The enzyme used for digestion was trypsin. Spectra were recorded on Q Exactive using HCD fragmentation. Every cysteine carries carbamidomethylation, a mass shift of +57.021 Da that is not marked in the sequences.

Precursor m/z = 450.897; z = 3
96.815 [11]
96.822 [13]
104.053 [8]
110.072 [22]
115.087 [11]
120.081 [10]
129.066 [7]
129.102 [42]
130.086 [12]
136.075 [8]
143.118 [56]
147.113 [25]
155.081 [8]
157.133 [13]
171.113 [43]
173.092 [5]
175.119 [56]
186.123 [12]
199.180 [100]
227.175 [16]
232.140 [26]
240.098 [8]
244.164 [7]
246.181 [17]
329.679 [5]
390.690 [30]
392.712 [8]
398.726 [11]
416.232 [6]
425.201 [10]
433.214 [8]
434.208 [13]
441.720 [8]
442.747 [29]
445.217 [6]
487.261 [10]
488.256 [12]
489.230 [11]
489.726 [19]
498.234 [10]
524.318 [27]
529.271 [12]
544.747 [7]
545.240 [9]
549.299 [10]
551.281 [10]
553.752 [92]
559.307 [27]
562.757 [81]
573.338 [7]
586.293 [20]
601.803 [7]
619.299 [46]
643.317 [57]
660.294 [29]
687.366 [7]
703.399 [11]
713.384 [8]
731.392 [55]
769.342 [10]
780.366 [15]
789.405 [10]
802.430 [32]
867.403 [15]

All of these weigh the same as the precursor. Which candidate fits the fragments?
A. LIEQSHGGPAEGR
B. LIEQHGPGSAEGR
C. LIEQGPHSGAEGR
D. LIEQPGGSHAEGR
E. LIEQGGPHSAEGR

A, that is, LIEQSHGGPAEGR. In terms of matched b and y ions, the counts are 13 for A, 8 for B, 8 for C, 8 for D and 8 for E.

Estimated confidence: 99%
Matched peaks: 199.180 [a2] | 553.752 [y11-H2O^2] | 562.757 [y11^2] | 643.317 [y7] | 175.119 [y1] | 619.299 [y12^2] | 390.690 [y8^2] | 232.140 [y2] | 110.072 [imm H] | 586.293 [y6] | 489.726 [y10-NH3^2] | 227.175 [b2] | 780.366 [y8] | 867.403 [y9] | 434.208 [y9^2] | 529.271 [y5] | 489.230 [y10-H2O^2] | 498.234 [y10^2] | 425.201 [y9-H2O^2] | 155.081 [GP internal] | 445.217 [precursor-NH3^3]